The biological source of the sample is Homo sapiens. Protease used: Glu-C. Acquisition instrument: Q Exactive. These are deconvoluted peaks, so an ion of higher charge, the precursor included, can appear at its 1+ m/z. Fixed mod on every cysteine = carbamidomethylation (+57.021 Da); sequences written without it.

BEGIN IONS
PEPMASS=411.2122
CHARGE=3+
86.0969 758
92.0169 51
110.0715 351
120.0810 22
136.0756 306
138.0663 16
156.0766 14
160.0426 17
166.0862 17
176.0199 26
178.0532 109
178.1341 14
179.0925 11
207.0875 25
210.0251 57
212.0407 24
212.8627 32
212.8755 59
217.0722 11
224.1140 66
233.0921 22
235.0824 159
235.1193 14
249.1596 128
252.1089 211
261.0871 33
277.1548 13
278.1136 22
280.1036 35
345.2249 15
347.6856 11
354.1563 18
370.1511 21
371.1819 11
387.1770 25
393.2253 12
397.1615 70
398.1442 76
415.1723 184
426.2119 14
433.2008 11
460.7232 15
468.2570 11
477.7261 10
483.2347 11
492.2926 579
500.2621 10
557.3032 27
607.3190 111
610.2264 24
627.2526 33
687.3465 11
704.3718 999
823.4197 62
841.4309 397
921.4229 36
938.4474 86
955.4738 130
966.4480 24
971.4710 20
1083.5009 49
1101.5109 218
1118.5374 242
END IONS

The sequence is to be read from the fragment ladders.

Neutral precursor mass: 1230.615 Da, from m/z 411.2122 at charge 3+.

y ladder (C-terminus first), start = water + proton (19.018):
y1 166.0862: +147.0684 = F
y3 393.2253: +227.1391 = a gap, perhaps A + R, or L/I + N, or Q + V
y4 492.2926: +99.0673 = V
y5 607.3190: +115.0264 = D
y6 704.3718: +97.0528 = P
y7 841.4309: +137.0591 = H
y8 955.4738: +114.0429 = N
y9 1118.5374: +163.0636 = Y
From the last y ion up to MH+: 113.08 = L/I

These singly charged ions give only part of the sequence: LYNHPDV(227.1391 Da)F. Leu and Ile weigh the same, so both are written L.

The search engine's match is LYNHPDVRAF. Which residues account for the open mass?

227.1391 Da is RA, whose residues add up to 227.138.
Whole peptide: calculated 1230.615 Da, measured 1230.615.

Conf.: near certain, 99%
Fragment ions: 166.0862 (y1), 393.2253 (y3), 492.2926 (y4), 607.3190 (y5), 704.3718 (y6), 841.4309 (y7), 955.4738 (y8), 1118.5374 (y9), 277.1548 (b2), 687.3465 (y6-NH3), 823.4197 (y7-H2O), 938.4474 (y8-NH3), 1101.5109 (y9-NH3), 249.1596 (a2), 224.1140 (int. NH-CO), 235.1193 (int. HP), 252.1089 (int. NH), 278.1136 (int. YN), 415.1723 (int. YNH), 468.2570 (int. PDVR), 86.0969 (L/I immonium), 110.0715 (H immonium), 120.0810 (F immonium), 136.0756 (Y immonium)